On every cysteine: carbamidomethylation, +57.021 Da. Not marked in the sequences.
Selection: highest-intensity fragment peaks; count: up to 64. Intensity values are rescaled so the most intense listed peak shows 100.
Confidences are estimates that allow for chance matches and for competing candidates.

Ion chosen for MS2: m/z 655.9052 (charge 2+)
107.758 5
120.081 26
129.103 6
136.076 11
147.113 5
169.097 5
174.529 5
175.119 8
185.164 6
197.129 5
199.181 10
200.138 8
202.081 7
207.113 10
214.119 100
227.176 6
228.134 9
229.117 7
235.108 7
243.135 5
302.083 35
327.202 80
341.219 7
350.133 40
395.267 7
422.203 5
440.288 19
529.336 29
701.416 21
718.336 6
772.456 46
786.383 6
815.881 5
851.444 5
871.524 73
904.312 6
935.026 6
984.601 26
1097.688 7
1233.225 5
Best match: VNLIVAATPTAIK
Estimated probability: 99%
Lower-ranked matches: none
Theoretical neutral mass: 1309.7969 Da; Error: -0.8 ppm; From protein: Alanine--tRNA ligase (alaS, A0A3Q8CX99); Residues: 818-830; Residues whose order the peaks leave open: V1-N2, A7-T8, P9-I12
Fragment annotation:
147.113 → y1+ +K
529.336 → y5+
701.416 → y7+ +AT
772.456 → y8+ +A
871.524 → y9+ +V
984.601 → y10+ +I
1097.688 → y11+ +L
214.119 → b2+ +VN
327.202 → b3+ +L
440.288 → b4+ +I
129.103 → y1-H2O+
199.181 → internal LI-CO
200.138 → internal NL-CO
227.176 → internal LI
228.134 → internal NL
341.219 → internal NLI

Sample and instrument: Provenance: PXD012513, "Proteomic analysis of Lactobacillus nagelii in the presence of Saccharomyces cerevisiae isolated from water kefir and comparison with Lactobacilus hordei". Conditions of this sample: organism: Liquorilactobacillus hordei; strain: TMW 1.1822; material: whole culture cells; treatment: none (single culture); time: 10 hour; medium: water kefir medium. enzyme=trypsin. Mass spectrometer: Q Exactive HF. Fragmentation method: HCD.